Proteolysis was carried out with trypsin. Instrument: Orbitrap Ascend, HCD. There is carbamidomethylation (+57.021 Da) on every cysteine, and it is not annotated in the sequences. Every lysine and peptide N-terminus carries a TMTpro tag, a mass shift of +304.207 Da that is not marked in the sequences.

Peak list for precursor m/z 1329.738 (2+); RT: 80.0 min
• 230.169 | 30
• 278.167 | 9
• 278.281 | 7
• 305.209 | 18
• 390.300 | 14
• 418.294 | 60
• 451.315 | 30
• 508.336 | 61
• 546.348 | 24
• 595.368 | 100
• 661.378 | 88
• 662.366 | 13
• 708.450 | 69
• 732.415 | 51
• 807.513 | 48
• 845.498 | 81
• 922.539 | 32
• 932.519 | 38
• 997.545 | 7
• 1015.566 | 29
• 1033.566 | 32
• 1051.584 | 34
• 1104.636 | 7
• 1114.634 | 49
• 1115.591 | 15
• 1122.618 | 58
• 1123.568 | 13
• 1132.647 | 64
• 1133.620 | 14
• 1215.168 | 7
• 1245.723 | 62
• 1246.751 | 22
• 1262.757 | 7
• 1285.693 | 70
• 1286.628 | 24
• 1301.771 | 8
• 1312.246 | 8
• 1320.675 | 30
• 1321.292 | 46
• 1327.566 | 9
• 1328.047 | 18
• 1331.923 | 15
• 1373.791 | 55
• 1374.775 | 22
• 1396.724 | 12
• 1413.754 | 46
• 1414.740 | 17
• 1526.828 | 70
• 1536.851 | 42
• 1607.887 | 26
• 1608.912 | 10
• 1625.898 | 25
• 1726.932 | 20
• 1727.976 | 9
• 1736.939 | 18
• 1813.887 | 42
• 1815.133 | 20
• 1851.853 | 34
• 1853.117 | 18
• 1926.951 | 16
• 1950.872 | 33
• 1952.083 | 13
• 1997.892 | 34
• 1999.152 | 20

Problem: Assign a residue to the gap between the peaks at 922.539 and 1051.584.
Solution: The difference is 129.045, which corresponds to glutamate (E), residue mass 129.043.

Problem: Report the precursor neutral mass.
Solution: 2657.461 Da; that is (m/z − 1.00728) times 2.

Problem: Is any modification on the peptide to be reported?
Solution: No reportable modification.

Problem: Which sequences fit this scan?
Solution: IQDALSTVLQYAEDVLSGK (high, 99%)

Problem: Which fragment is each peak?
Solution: {"tag ion": 305.209, "a1": 390.300, "b1": 418.294, "y1": 451.315, "y2": 508.336, "b2": 546.348, "y3": 595.368, "b3": 661.378, "y4": 708.450, "b4": 732.415, "y5": 807.513, "b5": 845.498, "y6": 922.539, "b6": 932.519, "b7-H2O": 1015.566, "b7": 1033.566, "y7": 1051.584, "y8-H2O": 1104.636, "b8-H2O": 1114.634, "y8": 1122.618, "b8": 1132.647, "b9": 1245.723, "y9": 1285.693, "b10": 1373.791, "y10-NH3": 1396.724, "y10": 1413.754, "y11": 1526.828, "b11": 1536.851, "b12": 1607.887, "y12": 1625.898, "y13": 1726.932, "b13": 1736.939}

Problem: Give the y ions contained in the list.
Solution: y1, y2, y3, y4, y5, y6, y7, y8, y9, y10, y11, y12 and y13.

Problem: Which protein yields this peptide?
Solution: Eukaryotic translation initiation factor 3 subunit F (EIF3F, O00303, Homo sapiens), residues 279 to 297; the same sequence is also encoded elsewhere (other genes: 1).